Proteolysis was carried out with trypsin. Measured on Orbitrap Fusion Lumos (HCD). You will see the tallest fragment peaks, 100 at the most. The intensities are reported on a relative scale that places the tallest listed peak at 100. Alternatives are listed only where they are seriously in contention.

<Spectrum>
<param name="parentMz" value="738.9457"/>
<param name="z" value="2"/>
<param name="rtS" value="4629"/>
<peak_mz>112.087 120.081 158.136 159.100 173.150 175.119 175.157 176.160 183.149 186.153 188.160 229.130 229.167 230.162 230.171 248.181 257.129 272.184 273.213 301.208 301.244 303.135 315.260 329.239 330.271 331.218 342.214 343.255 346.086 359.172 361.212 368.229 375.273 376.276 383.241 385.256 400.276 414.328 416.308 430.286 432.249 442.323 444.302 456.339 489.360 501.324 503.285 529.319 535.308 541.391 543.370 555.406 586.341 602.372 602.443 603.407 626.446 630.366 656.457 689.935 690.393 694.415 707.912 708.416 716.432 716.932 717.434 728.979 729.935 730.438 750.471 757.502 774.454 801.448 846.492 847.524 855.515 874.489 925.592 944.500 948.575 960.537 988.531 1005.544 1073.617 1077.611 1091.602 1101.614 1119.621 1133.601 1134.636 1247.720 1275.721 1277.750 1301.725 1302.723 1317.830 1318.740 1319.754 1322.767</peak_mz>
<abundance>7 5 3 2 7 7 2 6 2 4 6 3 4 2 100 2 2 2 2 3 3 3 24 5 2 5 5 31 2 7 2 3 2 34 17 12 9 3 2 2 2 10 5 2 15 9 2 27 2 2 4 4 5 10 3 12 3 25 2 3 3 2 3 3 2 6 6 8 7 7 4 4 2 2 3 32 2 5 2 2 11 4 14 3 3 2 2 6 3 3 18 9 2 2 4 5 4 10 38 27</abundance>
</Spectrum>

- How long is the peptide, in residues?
  A total of 9 residues.

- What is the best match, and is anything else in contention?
  (tmt)-LGETPFNIK(tmt) (0.99)

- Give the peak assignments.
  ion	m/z
immonium F	120.08
cleaved tag	230.17
a1	315.26
b1	343.26
int(PFN)	359.17
y1	376.28
b2	400.28
y2	489.36
a3	501.32
b3	529.32
a4	602.37
y3	603.41
b4	630.37
parent-H2O 2+	729.94
parent-NH3 2+	730.44
y4	750.47
a6	846.49
y5	847.52
b6	874.49
y6	948.58
a7	960.54
b7	988.53
a8	1073.62
y7	1077.61
b8	1101.61
y8	1134.64